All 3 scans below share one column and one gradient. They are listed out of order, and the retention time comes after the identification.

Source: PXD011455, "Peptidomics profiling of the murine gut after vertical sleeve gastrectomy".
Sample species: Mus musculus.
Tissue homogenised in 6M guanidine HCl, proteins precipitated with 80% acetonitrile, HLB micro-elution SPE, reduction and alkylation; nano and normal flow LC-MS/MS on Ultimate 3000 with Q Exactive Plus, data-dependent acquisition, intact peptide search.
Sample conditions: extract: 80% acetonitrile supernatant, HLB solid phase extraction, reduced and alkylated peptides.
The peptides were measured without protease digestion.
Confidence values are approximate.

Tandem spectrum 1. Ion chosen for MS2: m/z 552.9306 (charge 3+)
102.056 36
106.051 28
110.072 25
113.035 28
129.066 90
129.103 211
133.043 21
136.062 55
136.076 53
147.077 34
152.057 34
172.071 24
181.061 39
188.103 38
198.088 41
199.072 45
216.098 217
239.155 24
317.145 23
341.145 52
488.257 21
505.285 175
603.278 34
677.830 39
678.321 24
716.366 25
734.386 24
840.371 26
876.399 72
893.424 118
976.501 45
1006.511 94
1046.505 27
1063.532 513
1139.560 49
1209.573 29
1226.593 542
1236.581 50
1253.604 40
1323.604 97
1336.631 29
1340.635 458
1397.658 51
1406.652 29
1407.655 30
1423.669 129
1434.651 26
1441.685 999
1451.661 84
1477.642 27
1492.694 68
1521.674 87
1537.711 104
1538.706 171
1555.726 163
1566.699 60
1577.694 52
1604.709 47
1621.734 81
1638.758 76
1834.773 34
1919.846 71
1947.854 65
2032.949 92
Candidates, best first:
  TNTNYGIC(+57.02)LDSRRS (confidence 0.99)
Fragment matches: y1 (106.051), immonium C(cam) (133.043), immonium Y (136.076), a2 (188.103), b2-H2O (198.088), b2-NH3 (199.072), b2 (216.098), b3 (317.145), y4-NH3 (488.257), y4 (505.285), y5-NH3 (603.278), y6-NH3 (716.366), y7-NH3 (876.399), y7 (893.424), y8 (1006.511), y9-NH3 (1046.505), y9 (1063.532), y10-NH3 (1209.573), y10 (1226.593), y11-NH3 (1323.604), y11 (1340.635), y12-H2O (1423.669), y12 (1441.685), y13-H2O (1537.711), y13-NH3 (1538.706), y13 (1555.726)
Elution time: 35.0 minutes

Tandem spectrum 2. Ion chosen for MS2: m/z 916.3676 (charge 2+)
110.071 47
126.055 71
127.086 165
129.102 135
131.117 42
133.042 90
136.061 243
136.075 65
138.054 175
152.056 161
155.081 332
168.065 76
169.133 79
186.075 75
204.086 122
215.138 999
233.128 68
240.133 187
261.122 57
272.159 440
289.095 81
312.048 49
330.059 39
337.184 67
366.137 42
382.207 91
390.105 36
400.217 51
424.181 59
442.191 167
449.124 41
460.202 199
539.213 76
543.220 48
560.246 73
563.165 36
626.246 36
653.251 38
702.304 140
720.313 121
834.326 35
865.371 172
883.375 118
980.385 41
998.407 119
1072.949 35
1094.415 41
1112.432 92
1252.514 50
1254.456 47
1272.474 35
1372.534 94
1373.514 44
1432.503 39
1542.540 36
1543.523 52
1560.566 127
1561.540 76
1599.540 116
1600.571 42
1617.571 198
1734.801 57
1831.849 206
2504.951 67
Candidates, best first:
  EKSDPYYDNC(+57.02)C(+57.02)QGPV (confidence 0.99)
Fragment matches: int GP-CO (127.086), immonium C(cam) (133.042), immonium Y (136.075), int GP (155.081), y2 (215.138), int PY-CO (233.128), b2-H2O (240.133), int PY (261.122), y3 (272.159), int C(+57.02)Q (289.095), y4-H2O (382.207), int DNC(+57.02) (390.105), y4 (400.217), int PYY (424.181), b7^2 (442.191), int C(+57.02)C(+57.02)Q (449.124), b4 (460.202), int DPYY (539.213), y5-NH3 (543.220), y5 (560.246), int NC(+57.02)C(+57.02)Q (563.165), int PYYDN (653.251), b6-H2O (702.304), b6 (720.313), y7 (834.326), b7-H2O (865.371), b7 (883.375), b8-H2O (980.385), b8 (998.407), y9-H2O (1094.415), b9 (1112.432), b10-H2O (1254.456), b10 (1272.474), y11 (1372.534), b11 (1432.503), b12-H2O (1542.540), b12-NH3 (1543.523), b12 (1560.566), b13-NH3 (1600.571), b13 (1617.571)
Elution time: 37.0 minutes

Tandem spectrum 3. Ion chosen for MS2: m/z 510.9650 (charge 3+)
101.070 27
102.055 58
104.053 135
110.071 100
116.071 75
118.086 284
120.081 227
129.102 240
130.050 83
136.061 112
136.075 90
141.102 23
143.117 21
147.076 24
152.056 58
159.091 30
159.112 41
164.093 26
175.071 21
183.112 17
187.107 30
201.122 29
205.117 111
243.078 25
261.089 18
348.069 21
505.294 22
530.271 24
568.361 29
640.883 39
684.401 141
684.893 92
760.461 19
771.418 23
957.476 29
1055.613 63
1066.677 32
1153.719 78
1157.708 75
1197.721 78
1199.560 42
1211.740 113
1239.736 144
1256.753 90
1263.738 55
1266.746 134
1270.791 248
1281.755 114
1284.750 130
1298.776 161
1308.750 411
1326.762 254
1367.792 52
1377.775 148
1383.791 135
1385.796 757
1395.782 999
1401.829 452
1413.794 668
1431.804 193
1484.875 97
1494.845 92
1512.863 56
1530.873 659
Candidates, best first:
  (+42.01)-SMLRLQKRLASSV (confidence 0.99)
Fragment matches: immonium Q (101.070), a1 (102.055), immonium M (104.053), y1 (118.086), b1 (130.050), int SS-CO (147.076), int SS (175.071), y2-H2O (187.107), y2 (205.117), b2-H2O (243.078), b2 (261.089), b4 (530.271), y7 (760.461), b6 (771.418), b8 (1055.613), y10 (1157.708), a10 (1211.740), b10 (1239.736), y11 (1270.791), b11-H2O (1308.750), b11 (1326.762), a12 (1385.796), b12-H2O (1395.782), y12 (1401.829), b12 (1413.794), p (1530.873)
Elution time: 47.6 minutes